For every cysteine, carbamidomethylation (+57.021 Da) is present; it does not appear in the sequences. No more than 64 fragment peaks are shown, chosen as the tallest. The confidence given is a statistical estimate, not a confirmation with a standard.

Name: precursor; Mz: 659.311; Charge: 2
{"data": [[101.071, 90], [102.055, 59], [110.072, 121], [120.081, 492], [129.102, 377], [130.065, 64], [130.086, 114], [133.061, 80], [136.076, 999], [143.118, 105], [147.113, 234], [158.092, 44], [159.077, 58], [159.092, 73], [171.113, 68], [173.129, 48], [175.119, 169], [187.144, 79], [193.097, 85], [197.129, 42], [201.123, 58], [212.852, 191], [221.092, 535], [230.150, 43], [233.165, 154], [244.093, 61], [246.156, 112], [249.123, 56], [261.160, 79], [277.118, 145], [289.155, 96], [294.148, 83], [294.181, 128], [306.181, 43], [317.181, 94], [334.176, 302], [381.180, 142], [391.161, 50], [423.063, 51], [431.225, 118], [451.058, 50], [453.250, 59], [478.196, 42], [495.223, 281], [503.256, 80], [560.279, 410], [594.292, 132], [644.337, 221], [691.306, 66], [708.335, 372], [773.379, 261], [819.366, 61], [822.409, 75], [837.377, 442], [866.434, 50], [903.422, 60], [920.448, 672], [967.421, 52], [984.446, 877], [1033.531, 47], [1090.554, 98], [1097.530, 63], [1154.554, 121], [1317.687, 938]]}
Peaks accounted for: 102.055 -> immonium E; 120.081 -> immonium F; 129.102 -> y(1)-H2O; 130.086 -> y(1)-NH3; 136.076 -> immonium Y; 143.118 -> internal-GI-CO; 147.113 -> y(1); 171.113 -> internal-GI; 193.097 -> a(2); 221.092 -> b(2); 230.150 -> y(2)-CH4SO; 233.165 -> internal-IF-CO; 244.093 -> internal-EN; 261.160 -> internal-IF; 277.118 -> y(2)-NH3; 294.148 -> y(2); 306.181 -> a(3); 317.181 -> y(3)-CH4SO; 334.176 -> b(3); 381.180 -> y(3); 391.161 -> internal-FEN; 431.225 -> y(4)-CH4SO; 478.196 -> y(4)-NH3; 495.223 -> y(4); 594.292 -> y(5); 644.337 -> y(6)-CH4SO; 691.306 -> y(6)-NH3; 708.335 -> y(6); 773.379 -> y(7)-CH4SO; 819.366 -> y(7)-H2O; 837.377 -> y(7); 920.448 -> y(8)-CH4SO; 967.421 -> y(8)-NH3; 984.446 -> y(8); 1033.531 -> y(9)-CH4SO; 1090.554 -> y(10)-CH4SO; 1097.530 -> y(9); 1154.554 -> y(10)
Best hit: YGIFENVNSM(+15.99)K (99%)
Modifications: oxidation on M10
Chemical formula: C58H88N14O19S
Calculated mass: 1316.6071 Da
Observed mass: 1316.607 Da

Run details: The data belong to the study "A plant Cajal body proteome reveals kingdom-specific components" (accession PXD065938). The sample material stems from Nicotiana benthamiana. Digested with trypsin. The peak lists were processed by MaxQuant, which moves fragments of known charge to their 1+ m/z.